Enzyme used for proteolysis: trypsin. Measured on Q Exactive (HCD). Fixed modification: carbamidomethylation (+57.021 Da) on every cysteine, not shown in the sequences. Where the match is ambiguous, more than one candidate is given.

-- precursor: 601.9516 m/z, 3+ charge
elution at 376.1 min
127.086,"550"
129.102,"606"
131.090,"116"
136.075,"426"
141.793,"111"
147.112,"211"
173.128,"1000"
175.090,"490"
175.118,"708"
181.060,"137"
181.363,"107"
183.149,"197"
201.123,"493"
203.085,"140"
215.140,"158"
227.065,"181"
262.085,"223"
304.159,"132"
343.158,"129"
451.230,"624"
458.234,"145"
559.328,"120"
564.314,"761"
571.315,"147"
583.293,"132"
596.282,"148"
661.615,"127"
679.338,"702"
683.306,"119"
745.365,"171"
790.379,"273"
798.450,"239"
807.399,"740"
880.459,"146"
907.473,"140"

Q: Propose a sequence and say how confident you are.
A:
#1 AMSIM[+15.9949]NSFVQDIFER (95%)

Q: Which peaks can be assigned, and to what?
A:
ion	m/z
int. SI-CO	173.13
a2	175.09
y1	175.12
int. SI	201.12
b2	203.09
int. M[+15.9949]N	262.09
y2	304.16
int. VQD	343.16
y3	451.23
y4	564.31
parent-NH3+++	596.28
y5	679.34
y6-NH3	790.38
y6	807.40

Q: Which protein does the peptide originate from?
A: Histone H2B (TRIADDRAFT_27729, B3S2I2, Trichoplax adhaerens), residues 57 to 71.

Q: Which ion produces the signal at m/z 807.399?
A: Assignment for m/z 807.399: y6, i.e. the last 6 residues (QDIFER), charge 1+.

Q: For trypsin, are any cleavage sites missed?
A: Count: 0.